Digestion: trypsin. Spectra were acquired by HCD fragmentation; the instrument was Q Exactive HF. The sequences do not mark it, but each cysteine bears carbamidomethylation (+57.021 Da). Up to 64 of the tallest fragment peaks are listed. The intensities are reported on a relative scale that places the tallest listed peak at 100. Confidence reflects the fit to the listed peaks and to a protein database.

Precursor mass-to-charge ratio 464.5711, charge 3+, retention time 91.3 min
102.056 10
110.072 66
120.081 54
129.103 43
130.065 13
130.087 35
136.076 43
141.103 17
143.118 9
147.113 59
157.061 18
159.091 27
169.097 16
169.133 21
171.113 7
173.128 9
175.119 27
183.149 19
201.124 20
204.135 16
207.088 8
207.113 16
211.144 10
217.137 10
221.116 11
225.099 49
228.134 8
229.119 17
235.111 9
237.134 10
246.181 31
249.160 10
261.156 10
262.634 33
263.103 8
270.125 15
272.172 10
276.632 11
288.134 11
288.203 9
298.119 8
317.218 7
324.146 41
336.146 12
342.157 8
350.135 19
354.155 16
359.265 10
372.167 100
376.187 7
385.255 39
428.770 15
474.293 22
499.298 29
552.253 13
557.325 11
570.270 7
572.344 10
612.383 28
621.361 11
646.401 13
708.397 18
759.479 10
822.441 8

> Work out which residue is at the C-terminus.
K (lysine).

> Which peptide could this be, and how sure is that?
HSFPTNSFDIVK, confident

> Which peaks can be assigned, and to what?
y1: 147.113
y2: 246.181
y3: 359.265
y4: 474.293
y5: 621.361
y6: 708.397
y7: 822.441
b2: 225.099
b3: 372.167
b4++: 235.111
b5: 570.270
y1-H2O: 129.103
y1-NH3: 130.087
b2-H2O: 207.088
b3-H2O: 354.155
b5-H2O: 552.253
b5-H2O++: 276.632
int. DI-CO: 201.124
int. DI: 229.119
int. FD: 263.103
int. SFD: 350.135
int. FDI: 376.187
immonium H: 110.072
immonium F: 120.081